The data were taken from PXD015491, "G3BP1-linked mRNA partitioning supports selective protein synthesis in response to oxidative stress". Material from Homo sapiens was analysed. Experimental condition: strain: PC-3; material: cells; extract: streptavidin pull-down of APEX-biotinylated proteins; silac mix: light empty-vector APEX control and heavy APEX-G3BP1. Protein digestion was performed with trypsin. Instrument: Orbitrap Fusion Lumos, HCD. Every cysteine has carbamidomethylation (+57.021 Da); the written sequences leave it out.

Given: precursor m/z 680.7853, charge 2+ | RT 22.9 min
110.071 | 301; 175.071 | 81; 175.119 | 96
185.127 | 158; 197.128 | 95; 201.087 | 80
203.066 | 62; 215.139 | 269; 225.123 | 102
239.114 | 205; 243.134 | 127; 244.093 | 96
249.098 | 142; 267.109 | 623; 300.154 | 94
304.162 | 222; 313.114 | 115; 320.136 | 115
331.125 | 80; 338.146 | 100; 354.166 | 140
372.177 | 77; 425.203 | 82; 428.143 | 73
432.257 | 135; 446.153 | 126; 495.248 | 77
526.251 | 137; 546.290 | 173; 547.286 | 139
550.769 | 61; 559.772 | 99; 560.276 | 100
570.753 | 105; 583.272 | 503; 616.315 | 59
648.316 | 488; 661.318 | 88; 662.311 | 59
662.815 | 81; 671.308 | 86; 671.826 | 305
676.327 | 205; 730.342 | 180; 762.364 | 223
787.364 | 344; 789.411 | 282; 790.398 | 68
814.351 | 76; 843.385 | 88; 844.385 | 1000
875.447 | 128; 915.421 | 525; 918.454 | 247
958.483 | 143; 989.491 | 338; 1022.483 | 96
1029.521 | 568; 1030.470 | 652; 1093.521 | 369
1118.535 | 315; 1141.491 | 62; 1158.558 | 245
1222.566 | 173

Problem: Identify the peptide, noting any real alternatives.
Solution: DSQDAGGFGPEDR[+10.0083]
Probability: 0.99

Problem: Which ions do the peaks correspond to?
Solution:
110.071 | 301 ?; 175.071 | 81 a2+; 175.119 | 96 ?
185.127 | 158 y1+; 197.128 | 95 ?; 201.087 | 80 ?
203.066 | 62 b2+; 215.139 | 269 ?; 225.123 | 102 ?
239.114 | 205 ?; 243.134 | 127 ?; 244.093 | 96 int(DAG)
249.098 | 142 ?; 267.109 | 623 ?; 300.154 | 94 y2+
304.162 | 222 ?; 313.114 | 115 b3-H2O+; 320.136 | 115 ?
331.125 | 80 b3+; 338.146 | 100 ?; 354.166 | 140 ?
372.177 | 77 ?; 425.203 | 82 ?; 428.143 | 73 b4-H2O+
432.257 | 135 ?; 446.153 | 126 b4+; 495.248 | 77 ?
526.251 | 137 y4+; 546.290 | 173 ?; 547.286 | 139 ?
550.769 | 61 ?; 559.772 | 99 ?; 560.276 | 100 ?
570.753 | 105 y11-H2O++; 583.272 | 503 y5+; 616.315 | 59 ?
648.316 | 488 ?; 661.318 | 88 ?; 662.311 | 59 ?
662.815 | 81 ?; 671.308 | 86 ?; 671.826 | 305 ?
676.327 | 205 ?; 730.342 | 180 y6+; 762.364 | 223 ?
787.364 | 344 y7+; 789.411 | 282 ?; 790.398 | 68 ?
814.351 | 76 ?; 843.385 | 88 ?; 844.385 | 1000 y8+
875.447 | 128 ?; 915.421 | 525 y9+; 918.454 | 247 ?
958.483 | 143 ?; 989.491 | 338 ?; 1022.483 | 96 ?
1029.521 | 568 ?; 1030.470 | 652 ?; 1093.521 | 369 ?
1118.535 | 315 ?; 1141.491 | 62 y11-NH3+; 1158.558 | 245 ?
1222.566 | 173 ?

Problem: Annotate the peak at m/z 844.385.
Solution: m/z 844.385 = y8+; the last 8 residues (GGFGPEDR), charge 1+.

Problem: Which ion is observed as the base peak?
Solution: Peak m/z 844.385 -> y8+: the last 8 residues (GGFGPEDR), charge 1+.